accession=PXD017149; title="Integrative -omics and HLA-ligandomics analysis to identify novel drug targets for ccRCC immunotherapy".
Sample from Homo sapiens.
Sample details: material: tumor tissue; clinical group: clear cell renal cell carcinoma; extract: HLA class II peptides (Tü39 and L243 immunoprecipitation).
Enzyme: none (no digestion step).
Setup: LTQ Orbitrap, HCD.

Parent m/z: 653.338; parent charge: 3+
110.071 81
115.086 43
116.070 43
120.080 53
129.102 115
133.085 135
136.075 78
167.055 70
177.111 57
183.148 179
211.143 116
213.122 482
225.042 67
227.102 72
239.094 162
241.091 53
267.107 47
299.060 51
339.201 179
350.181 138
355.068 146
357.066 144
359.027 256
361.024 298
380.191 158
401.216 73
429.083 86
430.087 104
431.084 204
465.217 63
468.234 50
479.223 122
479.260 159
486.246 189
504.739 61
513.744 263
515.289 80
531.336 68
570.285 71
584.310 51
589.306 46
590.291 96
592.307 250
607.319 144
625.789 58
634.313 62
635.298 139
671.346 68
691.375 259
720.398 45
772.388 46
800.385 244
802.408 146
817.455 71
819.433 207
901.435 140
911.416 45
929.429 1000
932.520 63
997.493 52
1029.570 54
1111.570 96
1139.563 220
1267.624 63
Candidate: PVPSASDFQPLRYLDGVP
ID confidence: tentative
Peak identities: b9 at 929.429 | b11 at 1139.563 | y7 at 819.433 | int QPL at 339.201 | y7-NH3 at 802.408 | a9 at 901.435 | a11 at 1111.570 | y9²⁺ at 515.289 | imm Y at 136.075 | y7-H2O²⁺ at 401.216 | y8 at 932.520 | y9 at 1029.570 | imm F at 120.080 | b9-H2O at 911.416 | y1 at 116.070